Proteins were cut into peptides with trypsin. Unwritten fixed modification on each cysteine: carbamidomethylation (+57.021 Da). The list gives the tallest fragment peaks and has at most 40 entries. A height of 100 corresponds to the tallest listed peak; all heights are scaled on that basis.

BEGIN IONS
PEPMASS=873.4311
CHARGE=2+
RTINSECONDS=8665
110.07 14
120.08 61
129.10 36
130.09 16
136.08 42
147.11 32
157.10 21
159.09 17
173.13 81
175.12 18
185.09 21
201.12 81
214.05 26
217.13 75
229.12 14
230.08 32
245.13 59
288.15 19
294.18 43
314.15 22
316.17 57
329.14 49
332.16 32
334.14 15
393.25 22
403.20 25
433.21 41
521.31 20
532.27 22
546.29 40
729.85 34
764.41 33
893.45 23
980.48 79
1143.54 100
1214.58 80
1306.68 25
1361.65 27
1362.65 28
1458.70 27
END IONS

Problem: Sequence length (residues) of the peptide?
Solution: 15 residues.

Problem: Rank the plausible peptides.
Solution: SLSPFAYSEGWQVFK
How sure: 0.99

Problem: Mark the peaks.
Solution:
- y9, 1143.54
- a2, 173.13
- b2, 201.12
- y10, 1214.58
- y8, 980.48
- PF-28 internal, 217.13
- F immonium, 120.08
- PF internal, 245.13
- PFA internal, 316.17
- y2, 294.18
- Y immonium, 136.08
- y1-18, 129.10
- y12(2+), 729.85
- y6, 764.41
- SPF internal, 332.16
- y1, 147.11
- y11 M+1, 1362.65
- y11, 1361.65
- y12, 1458.70
- SPFA internal, 403.20
- y7, 893.45
- y3, 393.25
- SPF-18 internal, 314.15
- b5, 532.27
- SP internal, 185.09
- SP-28 internal, 157.10
- y4, 521.31
- b3, 288.15
- W immonium, 159.09
- y1-17, 130.09

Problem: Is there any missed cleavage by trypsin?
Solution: No, none.

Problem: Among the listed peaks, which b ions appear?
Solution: b2, b3 and b5.